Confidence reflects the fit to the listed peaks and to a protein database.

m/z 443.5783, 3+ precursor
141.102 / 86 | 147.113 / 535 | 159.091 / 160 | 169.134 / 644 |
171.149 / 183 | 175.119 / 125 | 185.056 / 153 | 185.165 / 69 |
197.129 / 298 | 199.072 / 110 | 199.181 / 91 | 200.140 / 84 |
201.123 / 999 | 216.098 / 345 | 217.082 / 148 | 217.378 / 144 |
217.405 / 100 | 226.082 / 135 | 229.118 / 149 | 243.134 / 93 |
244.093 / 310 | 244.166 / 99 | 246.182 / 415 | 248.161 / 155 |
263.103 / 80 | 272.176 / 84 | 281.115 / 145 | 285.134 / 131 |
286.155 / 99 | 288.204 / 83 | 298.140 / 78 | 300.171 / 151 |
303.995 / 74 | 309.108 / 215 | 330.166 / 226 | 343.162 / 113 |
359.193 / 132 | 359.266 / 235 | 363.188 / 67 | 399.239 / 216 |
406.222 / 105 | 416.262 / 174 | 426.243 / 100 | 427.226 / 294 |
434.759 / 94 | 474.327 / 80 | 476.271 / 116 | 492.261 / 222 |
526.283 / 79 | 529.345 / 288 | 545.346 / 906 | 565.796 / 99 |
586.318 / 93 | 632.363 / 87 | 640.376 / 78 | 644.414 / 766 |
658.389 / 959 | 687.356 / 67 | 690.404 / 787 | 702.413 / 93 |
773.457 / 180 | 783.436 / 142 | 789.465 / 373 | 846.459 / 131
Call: VVFHDVGVLTDK
ID confidence: 0.90
Next best: -
Theoretical neutral mass: 1327.7136 Da
Precursor mass error: -0.4 ppm
Cleavages seen: 7 of 11
Protein: Xyloside xylosyltransferase 1 (XXYLT1, Q1RMU6)
Position in protein: 169-180
Order taken from the database: D5-V6, G7-V8, T10-D11
Interpreted peaks: 147.11 = y(1), 171.15 = a(2), 363.19 = y(3), 476.27 = y(4), 492.26 = y(9)++, 565.80 = y(10)++, 632.36 = y(6), 846.46 = y(8)

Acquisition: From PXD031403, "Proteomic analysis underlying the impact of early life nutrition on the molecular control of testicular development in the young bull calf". Biological source: Bos taurus. Conditions of this sample: material: testes parenchyma. Proteolysis: trypsin. Acquired on Q Exactive with HCD.